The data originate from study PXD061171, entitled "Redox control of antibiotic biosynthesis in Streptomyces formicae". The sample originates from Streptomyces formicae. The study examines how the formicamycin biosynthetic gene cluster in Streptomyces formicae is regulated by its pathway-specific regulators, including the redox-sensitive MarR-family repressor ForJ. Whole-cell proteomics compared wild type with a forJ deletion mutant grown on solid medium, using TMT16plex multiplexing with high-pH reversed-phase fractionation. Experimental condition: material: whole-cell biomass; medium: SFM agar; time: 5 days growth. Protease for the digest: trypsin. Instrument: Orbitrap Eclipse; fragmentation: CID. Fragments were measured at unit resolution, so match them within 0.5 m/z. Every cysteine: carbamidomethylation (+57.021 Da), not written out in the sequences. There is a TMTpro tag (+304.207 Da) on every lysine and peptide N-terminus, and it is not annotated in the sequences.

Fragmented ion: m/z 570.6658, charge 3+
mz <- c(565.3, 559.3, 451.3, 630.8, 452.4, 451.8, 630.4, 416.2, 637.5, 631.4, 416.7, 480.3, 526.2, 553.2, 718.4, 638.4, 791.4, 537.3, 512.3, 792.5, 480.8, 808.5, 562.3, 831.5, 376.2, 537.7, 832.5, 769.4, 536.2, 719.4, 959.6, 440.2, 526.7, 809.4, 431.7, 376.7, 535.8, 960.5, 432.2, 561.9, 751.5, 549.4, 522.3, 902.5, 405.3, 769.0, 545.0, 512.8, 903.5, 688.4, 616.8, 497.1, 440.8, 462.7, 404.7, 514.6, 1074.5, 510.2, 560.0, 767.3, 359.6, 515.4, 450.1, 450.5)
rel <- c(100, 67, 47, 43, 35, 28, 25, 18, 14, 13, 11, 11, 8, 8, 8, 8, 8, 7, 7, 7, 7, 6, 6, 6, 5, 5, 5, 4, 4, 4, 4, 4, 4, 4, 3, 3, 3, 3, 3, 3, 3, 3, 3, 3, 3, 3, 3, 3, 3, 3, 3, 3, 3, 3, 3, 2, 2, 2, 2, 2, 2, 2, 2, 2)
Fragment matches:
451.3  y1
630.8  b9²⁺
451.8  b6²⁺
416.2  b5²⁺
637.5  y2
480.3  b7²⁺
718.4  b4
638.4  y2+i
791.4  y4-NH3
808.5  y4
831.5  b5
719.4  b4+i
959.6  b7
440.2  y5²⁺
809.4  y4+i
751.5  y3
902.5  b6
Top candidate: VNAELAGNWK
Match probability: 0.99
Chemical formula: C65[13C]14H126N16[15N]4O21
Theoretical neutral mass: 1708.9757 Da
Error: -0.1 ppm
Share of listed intensity explained: 35%
From protein: LrgA-associated membrane protein LrgB (KY5_2451c, A0A291Q6Y1)
Taxon: Streptomyces formicae
Residues whose order the peaks leave open: V1-E4